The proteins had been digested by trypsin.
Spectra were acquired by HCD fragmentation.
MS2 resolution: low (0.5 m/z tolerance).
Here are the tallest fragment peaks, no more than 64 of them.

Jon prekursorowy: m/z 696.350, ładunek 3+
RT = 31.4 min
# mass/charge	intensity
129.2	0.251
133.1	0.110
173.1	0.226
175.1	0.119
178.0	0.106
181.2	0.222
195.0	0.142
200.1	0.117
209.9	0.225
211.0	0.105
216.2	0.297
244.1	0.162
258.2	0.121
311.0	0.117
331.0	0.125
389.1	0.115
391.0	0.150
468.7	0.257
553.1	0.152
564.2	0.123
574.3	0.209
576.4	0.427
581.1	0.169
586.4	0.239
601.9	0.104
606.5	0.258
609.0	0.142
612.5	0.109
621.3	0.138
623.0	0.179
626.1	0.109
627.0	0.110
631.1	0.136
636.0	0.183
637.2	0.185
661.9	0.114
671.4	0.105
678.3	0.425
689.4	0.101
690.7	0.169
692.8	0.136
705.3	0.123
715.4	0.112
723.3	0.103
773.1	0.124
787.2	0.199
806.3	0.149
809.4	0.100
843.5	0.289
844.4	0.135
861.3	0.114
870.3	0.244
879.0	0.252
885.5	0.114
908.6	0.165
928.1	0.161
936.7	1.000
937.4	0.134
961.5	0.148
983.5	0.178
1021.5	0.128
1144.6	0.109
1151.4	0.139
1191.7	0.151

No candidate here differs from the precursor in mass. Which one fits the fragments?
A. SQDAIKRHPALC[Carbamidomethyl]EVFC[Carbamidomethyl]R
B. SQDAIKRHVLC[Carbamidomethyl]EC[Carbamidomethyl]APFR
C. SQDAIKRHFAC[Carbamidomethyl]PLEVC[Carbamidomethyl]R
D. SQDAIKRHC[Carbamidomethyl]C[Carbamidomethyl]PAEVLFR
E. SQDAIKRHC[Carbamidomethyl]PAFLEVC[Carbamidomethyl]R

Candidate A.

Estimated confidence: almost certain
Labelled peaks:
  175.1 y1
  216.2 b2
  331.0 b3
  468.7 b8^2
  553.1 b10^2
  576.4 y9^2
  689.4 b12^2
  690.7 parent-18^3
  723.3 y11^2
  787.2 y12^2
  843.5 y13^2
  870.3 y6
  879.0 y14^2
  936.7 y15^2 or b8
  983.5 y7
  1151.4 y9